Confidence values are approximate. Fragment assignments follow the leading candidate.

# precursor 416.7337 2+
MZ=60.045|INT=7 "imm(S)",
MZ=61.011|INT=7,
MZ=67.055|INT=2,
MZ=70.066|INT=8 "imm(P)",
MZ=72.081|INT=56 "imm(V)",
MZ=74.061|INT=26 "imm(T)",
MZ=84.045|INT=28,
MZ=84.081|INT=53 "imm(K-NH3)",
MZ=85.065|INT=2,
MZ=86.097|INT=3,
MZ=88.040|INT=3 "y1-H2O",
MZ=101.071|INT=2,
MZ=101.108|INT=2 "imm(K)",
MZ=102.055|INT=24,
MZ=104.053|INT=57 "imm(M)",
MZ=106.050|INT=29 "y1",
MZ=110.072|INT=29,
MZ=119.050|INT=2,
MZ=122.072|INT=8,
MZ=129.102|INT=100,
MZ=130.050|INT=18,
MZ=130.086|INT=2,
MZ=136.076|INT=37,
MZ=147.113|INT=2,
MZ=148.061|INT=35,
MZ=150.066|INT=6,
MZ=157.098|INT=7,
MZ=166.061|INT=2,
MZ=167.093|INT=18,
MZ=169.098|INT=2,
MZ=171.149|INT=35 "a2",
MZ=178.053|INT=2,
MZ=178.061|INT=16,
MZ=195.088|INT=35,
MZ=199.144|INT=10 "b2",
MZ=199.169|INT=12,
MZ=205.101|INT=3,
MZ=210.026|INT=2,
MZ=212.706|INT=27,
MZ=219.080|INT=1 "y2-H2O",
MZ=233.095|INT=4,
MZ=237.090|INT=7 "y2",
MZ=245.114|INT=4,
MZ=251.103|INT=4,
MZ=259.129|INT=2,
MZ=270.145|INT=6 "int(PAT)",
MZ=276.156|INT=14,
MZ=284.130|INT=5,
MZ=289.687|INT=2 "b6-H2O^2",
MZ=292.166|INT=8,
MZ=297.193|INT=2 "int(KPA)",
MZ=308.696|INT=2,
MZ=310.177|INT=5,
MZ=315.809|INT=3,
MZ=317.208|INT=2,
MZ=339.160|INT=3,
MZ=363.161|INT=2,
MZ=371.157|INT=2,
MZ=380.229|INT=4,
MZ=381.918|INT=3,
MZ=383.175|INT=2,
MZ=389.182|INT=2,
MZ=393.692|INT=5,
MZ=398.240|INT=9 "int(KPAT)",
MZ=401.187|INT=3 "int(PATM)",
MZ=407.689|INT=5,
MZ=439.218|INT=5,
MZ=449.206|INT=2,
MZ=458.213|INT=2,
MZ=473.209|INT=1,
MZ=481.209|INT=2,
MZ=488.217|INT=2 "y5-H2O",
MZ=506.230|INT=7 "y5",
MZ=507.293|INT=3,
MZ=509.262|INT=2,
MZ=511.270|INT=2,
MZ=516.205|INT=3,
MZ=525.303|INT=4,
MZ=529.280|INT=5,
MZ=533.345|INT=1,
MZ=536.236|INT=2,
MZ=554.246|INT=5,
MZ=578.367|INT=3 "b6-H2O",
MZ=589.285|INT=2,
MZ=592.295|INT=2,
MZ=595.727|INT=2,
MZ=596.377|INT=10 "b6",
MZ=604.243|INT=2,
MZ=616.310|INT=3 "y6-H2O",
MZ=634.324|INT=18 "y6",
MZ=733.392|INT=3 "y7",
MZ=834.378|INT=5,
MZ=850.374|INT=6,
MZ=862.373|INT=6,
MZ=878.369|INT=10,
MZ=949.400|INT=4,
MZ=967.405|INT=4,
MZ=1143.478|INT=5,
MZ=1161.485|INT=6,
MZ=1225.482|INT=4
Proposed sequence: VVKPATMS, strong, 90%
Calculated mass: 831.4524 Da | Error: +0.5 ppm | Share of listed intensity explained: 37% | Cleavages seen: 5 of 7 | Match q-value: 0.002 | Protein: Glutamyl endopeptidase (sspA, P0C1U8) | Specificity: one end was not made by the enzyme | Stretches of unproven order: P4-T6

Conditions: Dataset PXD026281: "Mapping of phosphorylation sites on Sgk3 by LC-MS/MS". The sample analysed here came from Homo sapiens. Sample details: strain: Sf9 insect cells (expression host); material: purified recombinant Sgk3 protein; extract: GluC digest. Protease for the digest: Glu-C. Mass spectrometer used: Q Exactive. Peaks come from MaxQuant's processed lists, in which most multiply charged fragments are given as 1+.